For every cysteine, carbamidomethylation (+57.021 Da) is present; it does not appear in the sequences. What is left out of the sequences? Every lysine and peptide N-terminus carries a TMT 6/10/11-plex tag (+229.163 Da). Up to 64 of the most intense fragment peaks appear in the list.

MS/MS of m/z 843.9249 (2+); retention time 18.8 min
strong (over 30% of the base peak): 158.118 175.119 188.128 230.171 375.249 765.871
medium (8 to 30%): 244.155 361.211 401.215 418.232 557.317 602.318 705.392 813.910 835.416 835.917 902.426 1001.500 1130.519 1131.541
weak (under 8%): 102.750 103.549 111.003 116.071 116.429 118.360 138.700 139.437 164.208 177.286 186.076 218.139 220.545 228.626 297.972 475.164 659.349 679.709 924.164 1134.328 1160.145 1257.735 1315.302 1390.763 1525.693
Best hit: MGPSGGEGVEPERR, confident, 99%
Mods: only the fixed ones | Chemical formula: C66[13C]4H116N21[15N]O24S | Calculated mass: 1685.8358 Da | Precursor error: -0.3 ppm | Matched intensity: 40% | Measured neutral mass: 1685.835 Da | Order not shown by the fragments: P3-S4, G5-G8, P11-R13
Labelled peaks: 175.119 y1; 557.317 y4; 361.211 b1; 418.232 b2; 602.318 b4; 902.426 b8; 1001.500 b9; 835.416 p-NH3++; 230.171 whole tag; 835.917 p-NH3++ iso1

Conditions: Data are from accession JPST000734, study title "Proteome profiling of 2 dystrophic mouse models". Taxon: Mus musculus. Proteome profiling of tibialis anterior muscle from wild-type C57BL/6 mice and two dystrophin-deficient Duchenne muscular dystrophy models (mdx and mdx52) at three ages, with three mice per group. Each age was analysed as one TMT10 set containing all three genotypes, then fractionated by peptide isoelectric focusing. Recorded for this sample: strain: C57BL/6 background; material: tibialis anterior muscle; health: mixed: healthy and Duchenne muscular dystrophy models; time: 16 weeks of age; multiplexed genotypes: wild type, mdx, mdx52 (3 mice each); fraction: IEF fraction 66. The protease used was trypsin. Fragmentation: HCD; instrument: Q Exactive.